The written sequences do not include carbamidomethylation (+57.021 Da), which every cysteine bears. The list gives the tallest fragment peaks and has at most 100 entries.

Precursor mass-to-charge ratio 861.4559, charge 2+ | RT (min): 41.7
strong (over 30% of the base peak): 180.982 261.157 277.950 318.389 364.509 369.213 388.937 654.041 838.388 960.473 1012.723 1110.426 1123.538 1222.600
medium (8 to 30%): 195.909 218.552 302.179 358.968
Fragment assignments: 960.473 (y8), 1123.538 (y9), 1222.600 (y10), 369.213 (b4-H2O)
Rank 1: ALTTLVYSDNIDLQR - 60% or something unlisted - 40%
Neutral mass: 1720.897 Da

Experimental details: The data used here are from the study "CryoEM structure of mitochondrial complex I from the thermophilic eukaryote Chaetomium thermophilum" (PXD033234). The sample under study is from Thermochaetoides thermophila. The sample: material: purified mitochondrial complex I. Proteins were subjected to digestion with trypsin. The instrument in this experiment was Orbitrap Fusion Lumos; ions were fragmented by HCD.